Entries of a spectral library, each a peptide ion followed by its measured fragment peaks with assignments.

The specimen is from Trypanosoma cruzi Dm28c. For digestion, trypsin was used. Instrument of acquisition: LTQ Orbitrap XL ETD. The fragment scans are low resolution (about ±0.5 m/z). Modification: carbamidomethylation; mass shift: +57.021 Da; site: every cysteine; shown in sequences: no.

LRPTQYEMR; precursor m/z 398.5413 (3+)
173.10 [168]
175.06 [143] y1
225.29 [90]
234.33 [177]
242.07 [86]
243.15 [155]
253.14 [148] b2-NH3
270.17 [221] b2
281.12 [84]
284.41 [198]
289.72 [653] b5-H2O(2+)
293.06 [107]
298.69 [772] b5(2+)
299.69 [396]
304.08 [100]
306.14 [243] y2
307.17 [102]
309.14 [99]
310.23 [83]
311.14 [217]
324.13 [95]
327.15 [110]
334.19 [86]
335.17 [148]
336.19 [134]
337.22 [83]
339.07 [146]
352.20 [264]
353.17 [462]
354.17 [270]
355.32 [206]
357.43 [196]
360.71 [150]
361.99 [143]
363.23 [262]
364.17 [121]
365.39 [119]
366.32 [244]
367.25 [179]
368.30 [142]
369.23 [146]
370.18 [325]
371.26 [315]
372.19 [115]
375.22 [101]
432.22 [151]
435.18 [527] y3
436.22 [115] y3 isotope
444.62 [161]
450.20 [112]
453.96 [144]
462.64 [105]
467.92 [318]
472.39 [101]
476.61 [259]
477.30 [83]
500.59 [91]
519.44 [104]
532.10 [269]
532.86 [151]
540.85 [213] y8(2+)
596.32 [265] b5
598.23 [999] y4
599.23 [233] y4 isotope
Certainty: 99%

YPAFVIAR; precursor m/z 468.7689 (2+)
136.06 [27]
169.07 [33]
175.16 [50] y1
199.23 [31]
227.11 [27]
229.14 [26] y2-NH3
233.21 [112] a2
246.20 [32] y2
261.07 [143] b2
316.17 [60]
317.21 [23]
322.23 [26]
332.16 [84] b3
333.14 [24]
335.25 [28]
347.08 [38]
355.52 [76]
356.24 [28]
359.26 [159] y3
373.37 [23]
381.08 [33]
387.35 [999] y7(2+)
388.23 [46]
392.41 [28]
405.39 [31]
407.34 [32]
412.24 [42]
413.22 [37]
415.24 [30]
416.29 [27]
422.28 [61]
423.36 [128]
424.39 [85]
425.28 [130]
426.39 [34]
431.27 [29]
432.33 [54]
433.22 [51]
434.35 [45]
435.30 [26]
436.40 [34]
437.47 [39]
438.36 [40]
440.25 [62]
441.23 [74]
442.24 [28]
443.42 [25]
479.27 [42] b4
499.95 [25]
524.33 [74]
525.33 [30]
561.40 [29]
578.38 [34] b5
596.09 [65]
605.41 [471] y5
606.42 [137] y5 isotope
620.05 [24]
644.72 [30]
676.42 [559] y6
677.43 [200] y6 isotope
710.41 [105]
711.44 [44]
773.51 [117] y7
774.41 [45] y7 isotope
Certainty: 99%

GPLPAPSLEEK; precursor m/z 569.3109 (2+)
240.13 [47] a3
268.10 [136] b3
368.31 [47]
408.24 [39] a5
424.79 [61]
435.84 [434] y8(2+)
439.26 [51]
455.24 [56]
484.46 [35]
492.44 [156] y9(2+)
493.31 [51]
496.36 [36]
499.58 [36]
505.34 [42]
506.27 [49]
507.30 [40]
510.03 [39]
511.95 [35]
514.05 [34]
515.48 [69]
516.19 [34]
516.96 [35]
518.00 [41]
521.27 [55]
522.31 [51]
523.28 [84]
524.33 [85]
525.32 [84]
526.45 [48]
528.54 [34]
529.45 [48]
530.86 [35]
532.33 [55]
533.32 [72] b6
534.29 [63]
536.18 [38]
537.06 [54]
537.98 [63]
539.08 [67]
540.16 [89]
541.20 [116] y10(2+)
542.32 [113]
543.26 [38]
591.96 [157]
606.38 [38]
628.84 [48]
637.40 [37]
638.31 [54]
656.42 [39]
667.68 [38]
670.97 [44]
685.42 [59]
687.43 [56]
695.01 [44]
702.35 [202] y6
703.32 [51] y6 isotope
713.48 [261]
714.40 [68]
731.15 [68]
759.36 [54]
760.47 [37]
773.38 [70] y7
870.42 [999] y8
871.40 [397] y8 isotope
Certainty: 99%